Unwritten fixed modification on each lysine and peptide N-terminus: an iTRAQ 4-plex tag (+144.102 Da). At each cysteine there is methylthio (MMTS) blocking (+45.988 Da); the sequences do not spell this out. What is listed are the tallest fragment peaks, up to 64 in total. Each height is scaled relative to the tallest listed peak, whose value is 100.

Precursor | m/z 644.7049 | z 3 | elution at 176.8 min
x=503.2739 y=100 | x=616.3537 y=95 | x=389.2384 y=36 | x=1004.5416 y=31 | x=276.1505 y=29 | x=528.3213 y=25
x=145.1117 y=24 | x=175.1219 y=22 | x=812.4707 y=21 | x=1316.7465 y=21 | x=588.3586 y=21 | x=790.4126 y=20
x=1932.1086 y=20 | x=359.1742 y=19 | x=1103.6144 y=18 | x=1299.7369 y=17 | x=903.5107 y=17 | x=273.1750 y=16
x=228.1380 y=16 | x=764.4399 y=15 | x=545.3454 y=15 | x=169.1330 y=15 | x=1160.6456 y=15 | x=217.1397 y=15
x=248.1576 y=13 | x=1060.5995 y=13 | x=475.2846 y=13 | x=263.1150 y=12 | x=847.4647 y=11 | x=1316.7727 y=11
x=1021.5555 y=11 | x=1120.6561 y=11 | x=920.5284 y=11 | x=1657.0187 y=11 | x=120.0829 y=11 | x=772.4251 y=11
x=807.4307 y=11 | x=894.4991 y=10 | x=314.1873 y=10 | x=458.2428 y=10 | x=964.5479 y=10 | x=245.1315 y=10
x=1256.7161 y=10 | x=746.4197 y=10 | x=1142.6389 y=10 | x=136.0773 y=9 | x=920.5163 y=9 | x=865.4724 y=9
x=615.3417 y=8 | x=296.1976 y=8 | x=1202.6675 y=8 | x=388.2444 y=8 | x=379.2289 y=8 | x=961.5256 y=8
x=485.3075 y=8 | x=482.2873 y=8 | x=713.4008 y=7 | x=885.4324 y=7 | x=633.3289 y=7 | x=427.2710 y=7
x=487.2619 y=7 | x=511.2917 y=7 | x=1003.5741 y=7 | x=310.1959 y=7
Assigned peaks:
| m/z | ion |
|---|---|
| 120.08 | imm F |
| 175.12 | y1 |
| 248.16 | a1 |
| 273.18 | y4^2+ |
| 276.15 | b1 |
| 296.20 | int(PVV) |
| 314.19 | y2-NH3 |
| 389.24 | b2 |
| 427.27 | y3-NH3 |
| 475.28 | a3 |
| 503.27 | b3 |
| 511.29 | y8^2+ |
| 528.32 | y4-NH3 |
| 545.35 | y4 |
| 616.35 | b4 |
| 713.40 | b5 |
| 790.41 | y6-NH3 |
| 812.47 | b6 |
| 903.51 | y7-NH3 |
| 920.53 | y7 |
| 1003.57 | y8-H2O |
| 1004.54 | y8-NH3 |
| 1103.61 | y9-NH3 |
| 1120.66 | y9 |
| 1202.67 | y10-NH3 |
| 1299.74 | y11-NH3 |
| 1316.77 | y11 |
| 1932.11 | precursor |
Leading candidate: MINLPVVTLFDTLRR
Assignment confidence: firm
Modified residues: only the fixed ones | Formula: C85[13C]3H150N23[15N]O22S | Precursor error: -11.4 ppm | Matched intensity: 59% | Cleavages seen: 10 of 14 | Protein match: Cysteine--tRNA ligase (cysS, A0A2W1JZP0) | Location: 1-15 | Protein's organism: Acidithiobacillus ferrooxidans | Order not fixed by the main ion series: L9-D11, T12-R14

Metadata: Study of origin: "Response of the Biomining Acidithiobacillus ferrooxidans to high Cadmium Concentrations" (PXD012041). Species of origin: Acidithiobacillus ferrooxidans ATCC 53993. The peptides result from digestion with trypsin. Data were collected on TripleTOF 5600.